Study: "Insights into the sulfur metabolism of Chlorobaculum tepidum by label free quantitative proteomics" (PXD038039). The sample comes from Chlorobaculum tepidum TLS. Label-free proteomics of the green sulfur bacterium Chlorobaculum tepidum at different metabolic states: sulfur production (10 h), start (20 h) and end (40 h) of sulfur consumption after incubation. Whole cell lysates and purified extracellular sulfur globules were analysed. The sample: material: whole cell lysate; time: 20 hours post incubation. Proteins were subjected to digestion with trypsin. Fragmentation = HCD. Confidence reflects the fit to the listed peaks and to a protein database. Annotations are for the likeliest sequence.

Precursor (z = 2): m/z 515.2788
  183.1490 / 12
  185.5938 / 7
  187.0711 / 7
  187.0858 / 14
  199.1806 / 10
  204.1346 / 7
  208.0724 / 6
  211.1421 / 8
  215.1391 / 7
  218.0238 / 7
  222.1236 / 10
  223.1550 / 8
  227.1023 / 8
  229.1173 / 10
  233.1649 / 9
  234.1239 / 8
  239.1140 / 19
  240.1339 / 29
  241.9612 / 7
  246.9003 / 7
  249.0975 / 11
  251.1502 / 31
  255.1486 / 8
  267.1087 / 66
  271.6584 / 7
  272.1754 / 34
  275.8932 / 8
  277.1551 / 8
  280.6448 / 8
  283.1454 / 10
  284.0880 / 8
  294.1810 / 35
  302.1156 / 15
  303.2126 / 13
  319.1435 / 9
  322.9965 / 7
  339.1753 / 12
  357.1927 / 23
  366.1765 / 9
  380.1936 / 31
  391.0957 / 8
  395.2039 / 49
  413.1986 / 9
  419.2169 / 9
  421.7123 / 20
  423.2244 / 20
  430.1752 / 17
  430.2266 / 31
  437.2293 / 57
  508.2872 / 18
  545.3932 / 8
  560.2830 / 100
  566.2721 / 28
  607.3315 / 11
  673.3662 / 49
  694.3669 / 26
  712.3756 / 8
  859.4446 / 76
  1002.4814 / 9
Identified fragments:
y2	294.1810
y3	423.2244
y4	560.2830
y4^2+	280.6448
y5	673.3662
y6	859.4446
y6^2+	430.2266
b3	357.1927
b5	607.3315
y2-NH3	277.1551
y6-NH3^2+	421.7123
internal LHE	380.1936
internal HEK	395.2039
internal WLH	437.2293
internal LHEK	508.2872
internal WLHE	566.2721
Call: GIWLHEKF
ID confidence: 99%
Modified residues: none | Elemental formula: C51H72N12O11 | Monoisotopic mass: 1028.5444 Da | Precursor mass error: -1.3 ppm | Intensity explained: 51% | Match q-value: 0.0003 | Protein match: Cytochrome c (pscC, O07091) | Protein positions: 199-206 | Measured neutral mass: 1028.543 Da | Order taken from the database: G1-I2, K7-F8